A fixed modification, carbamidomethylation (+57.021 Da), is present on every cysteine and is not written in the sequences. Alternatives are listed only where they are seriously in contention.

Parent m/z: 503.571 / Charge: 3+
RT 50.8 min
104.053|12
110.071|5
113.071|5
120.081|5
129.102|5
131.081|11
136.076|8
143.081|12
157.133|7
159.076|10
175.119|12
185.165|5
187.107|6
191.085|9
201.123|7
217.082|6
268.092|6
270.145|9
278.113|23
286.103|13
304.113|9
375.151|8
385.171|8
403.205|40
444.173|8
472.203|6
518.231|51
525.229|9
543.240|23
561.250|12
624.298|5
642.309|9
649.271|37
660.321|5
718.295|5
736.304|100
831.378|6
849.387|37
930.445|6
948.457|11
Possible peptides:
  ASDTSVVLSMDNNR: 99%
Molecular formula: C59H101N19O25S; Bond coverage: 9 of 13
Peak labels: 175.119 (y1), 403.205 (y3), 518.231 (y4), 649.271 (y5), 736.304 (y6), 849.387 (y7), 948.457 (y8), 159.076 (b2), 375.151 (b4), 561.250 (b6), 660.321 (b7), 718.295 (y6-H2O), 831.378 (y7-H2O), 930.445 (y8-H2O), 444.173 (b5-H2O), 543.240 (b6-H2O), 642.309 (b7-H2O), 131.081 (a2), 187.107 (SV internal), 201.123 (LS internal), 217.082 (DT internal), 286.103 (SDT-H2O internal), 304.113 (SDT internal), 104.053 (M immonium)

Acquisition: The sample was prepared from Homo sapiens. Sample details: material: saliva; clinical group: healthy; fraction: 6. Fragmentation: HCD.